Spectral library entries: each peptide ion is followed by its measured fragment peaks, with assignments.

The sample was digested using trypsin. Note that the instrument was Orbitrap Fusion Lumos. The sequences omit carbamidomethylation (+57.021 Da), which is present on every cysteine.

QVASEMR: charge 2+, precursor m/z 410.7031
101.071 <34> <a1+>
102.054 <21> <imm E>
104.053 <17> <imm M>
112.086 <18> <imm R-NH3>
113.070 <18>
116.070 <18>
129.066 <16>
129.102 <24>
130.086 <15>
131.081 <32> <AS-CO internal>
138.091 <34>
141.066 <27> <AS-H2O internal>
147.112 <20>
154.097 <26>
155.117 <42>
158.092 <53> <y1-NH3+>
159.077 <32> <AS internal>
161.002 <113>
162.997 <74>
174.070 <17>
175.119 <185> <y1+>
182.092 <73>
182.128 <477>
183.112 <451>
189.087 <14> <SE-CO internal>
199.071 <14> <SE-H2O internal>
200.139 <200> <a2+>
210.123 <106> <b2-H2O+>
211.107 <36> <b2-NH3+>
217.081 <26> <SE internal>
221.005 <22>
223.001 <179>
228.134 <20> <b2+>
238.967 <25>
270.109 <34> <ASE-H2O internal>
281.160 <65> <b3-H2O+>
282.144 <19> <b3-NH3+>
288.119 <30> <ASE internal>
289.133 <86> <y2-NH3+>
306.159 <407> <y2+>
316.988 <125>
329.090 <21>
351.166 <15>
352.662 <18>
354.126 <25>
363.132 <23>
367.603 <15>
368.642 <15>
377.645 <19>
378.139 <26>
400.163 <20>
417.193 <43> <y3-H2O+>
435.199 <158> <y3+>
497.235 <40> <b5-H2O+>
504.222 <24> <y4-H2O+>
505.207 <19> <y4-NH3+>
522.233 <413> <y4+>
532.217 <25>
575.260 <62> <y5-H2O+>
576.248 <37> <y5-NH3+>
593.269 <999> <y5+>
692.339 <82> <y6+>
772.293 <89>
802.384 <252>
Reliability: very high, 99%

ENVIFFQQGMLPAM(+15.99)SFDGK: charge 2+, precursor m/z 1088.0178
101.071 <36> <imm Q>
107.635 <26>
116.018 <45>
117.138 <37>
120.080 <108> <imm F>
129.101 <37> <y1-H2O+>
137.710 <36>
147.113 <49> <y1+>
169.097 <58> <PA internal>
178.212 <181>
186.123 <64> <y2-H2O+>
199.072 <51>
204.134 <160> <y2+>
226.081 <255> <b2-H2O+>
233.164 <59> <IF-CO internal>
234.035 <49>
239.687 <47>
240.577 <53>
244.092 <808> <b2+>
257.124 <58> <QQ internal>
261.158 <46> <IF internal>
267.150 <95>
276.135 <115> <FQ internal>
297.155 <288>
315.168 <75> <a3+>
316.132 <119> <PAM(+15.99) internal>
319.160 <106> <y3+>
325.150 <340> <b3-H2O+>
327.201 <53> <NVI internal>
343.160 <858> <b3+>
352.163 <72>
389.749 <58>
391.161 <97>
403.164 <64> <PAM(+15.99)S internal>
410.237 <60>
428.158 <78>
438.236 <125> <b4-H2O+>
456.245 <108> <b4+>
466.229 <115> <y4+>
532.223 <66>
541.244 <90>
553.262 <322> <y5+>
558.283 <129>
585.300 <67> <b5-H2O+>
586.291 <65> <b5-NH3+>
601.263 <122>
636.297 <123> <y6-CH4SO+>
665.259 <153> <PAM(+15.99)SFD internal>
700.293 <107> <y6+>
739.349 <60>
786.376 <137>
804.388 <982> <y8-CH4SO+>
868.385 <999> <y8+>
917.471 <287> <y9-CH4SO+>
981.470 <168> <y9+>
1045.501 <52> <b9-H2O+>
1105.526 <132> <y11-CH4SO+>
1106.546 <69>
1169.526 <161> <y11+>
1216.572 <157>
1280.578 <148>
1656.769 <74>
Reliability: very high, 99%

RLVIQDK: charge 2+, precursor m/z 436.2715
101.071 <50> <imm Q>
112.087 <46> <imm R-NH3>
129.102 <176> <y1-H2O+>
130.086 <118> <y1-NH3+>
147.113 <164> <y1+>
157.108 <32>
158.092 <20>
175.119 <292>
185.055 <35>
186.124 <26>
202.082 <24>
211.143 <21>
213.051 <21>
225.170 <23>
226.118 <46>
230.077 <131>
239.151 <22>
244.093 <18>
244.128 <24> <y2-H2O+>
245.112 <22> <y2-NH3+>
262.139 <138> <y2+>
270.192 <28> <b2+>
284.124 <36>
341.265 <63> <a3+>
352.233 <24> <b3-NH3+>
369.260 <192> <b3+>
372.187 <33> <y3-H2O+>
373.171 <68> <y3-NH3+>
387.198 <274>
390.198 <18> <y3+>
427.212 <23>
454.349 <169> <a4+>
465.317 <21> <b4-NH3+>
468.214 <21>
482.344 <294> <b4+>
483.266 <23>
485.246 <56>
499.371 <81>
503.283 <22> <y4+>
508.259 <18>
526.272 <113>
582.302 <48>
582.407 <103> <a5+>
593.370 <19> <b5-NH3+>
600.311 <26>
610.401 <183> <b5+>
625.340 <114>
635.320 <26>
636.418 <28>
642.365 <32>
653.445 <74>
697.324 <166>
708.404 <92> <b6-NH3+>
715.333 <73>
725.428 <290> <b6+>
739.388 <47>
743.439 <76>
750.352 <30>
756.409 <407>
810.417 <22>
854.406 <85>
854.514 <49>
871.435 <999>
871.541 <338>
Reliability: very high, 99%

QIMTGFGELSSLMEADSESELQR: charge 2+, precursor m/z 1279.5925
101.070 <41> <a1+>
104.053 <80> <imm M>
110.214 <35>
116.070 <32>
120.081 <80> <imm F>
127.875 <42>
141.246 <45>
159.075 <55> <TG internal>
170.579 <42>
175.119 <260> <y1+>
187.070 <79> <GE internal>
196.145 <162>
197.128 <188>
205.099 <93> <GF internal>
209.838 <42>
214.155 <482> <a2+>
224.138 <131> <b2-H2O+>
233.094 <104> <MT internal>
242.149 <324> <b2+>
272.106 <70>
285.803 <47>
295.593 <52>
303.179 <78> <y2+>
306.148 <65>
334.138 <58> <FGE internal>
355.178 <120> <b3-H2O+>
356.162 <82> <b3-NH3+>
373.190 <64> <b3+>
416.258 <105> <y3+>
439.200 <165>
457.213 <90> <b4-NH3+>
492.203 <78>
496.223 <438>
497.998 <61>
513.251 <70> <b5-H2O+>
514.235 <220> <b5-NH3+>
587.280 <62>
595.265 <54>
615.301 <55> <y5-NH3+>
632.330 <393> <y5+>
718.328 <86> <b7-NH3+>
719.318 <72>
846.380 <83> <b8-H2O+>
847.377 <125>
848.408 <999> <y7+>
915.444 <71>
946.417 <56> <y8-NH3+>
959.443 <62>
963.435 <306> <y8+>
1034.478 <457> <y9+>
1145.522 <57>
1163.513 <615> <y10+>
1229.605 <57>
1271.073 <147> <parent-NH3++>
1294.552 <659> <y11+>
1407.635 <386> <y12+>
1409.654 <80>
1494.660 <269> <y13+>
1495.677 <381>
1581.700 <899> <y14+>
1694.779 <306> <y15+>
1880.835 <167> <y17+>
1881.867 <159>
1958.635 <56>
Reliability: very high, 99%

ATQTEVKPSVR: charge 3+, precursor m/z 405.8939
100.076 <109>
101.071 <121> <imm Q>
102.055 <190> <imm E>
110.071 <417>
119.081 <60>
129.102 <685>
130.086 <227>
136.076 <296>
145.097 <135> <a2+>
147.113 <305>
155.081 <71> <b2-H2O+>
173.091 <69> <b2+>
175.118 <136> <y1+>
183.112 <68>
185.092 <63>
195.076 <94>
201.124 <107>
209.102 <66>
212.102 <57>
229.117 <69>
229.640 <66> <y4++>
230.112 <77>
231.096 <82>
249.126 <49>
258.143 <93>
261.153 <102>
263.129 <110>
267.107 <109>
285.134 <102>
292.137 <67>
298.645 <51>
307.154 <96>
310.176 <65>
324.128 <196>
349.695 <97>
355.160 <68>
361.216 <73> <y3+>
362.673 <65>
363.185 <182>
374.240 <71>
377.217 <58>
378.219 <139>
413.222 <117>
437.213 <121>
458.270 <999> <y4+>
458.765 <62>
476.271 <88>
582.336 <92>
586.370 <179> <y5+>
587.296 <59>
611.353 <57>
664.330 <179>
685.434 <248> <y6+>
697.363 <198>
698.377 <212>
791.403 <132>
796.467 <81> <y7-H2O+>
809.433 <113>
814.479 <210> <y7+>
915.520 <109> <y8+>
916.535 <54>
955.461 <67>
1008.549 <74>
1026.565 <357> <y9-NH3+>
Reliability: very high, 99%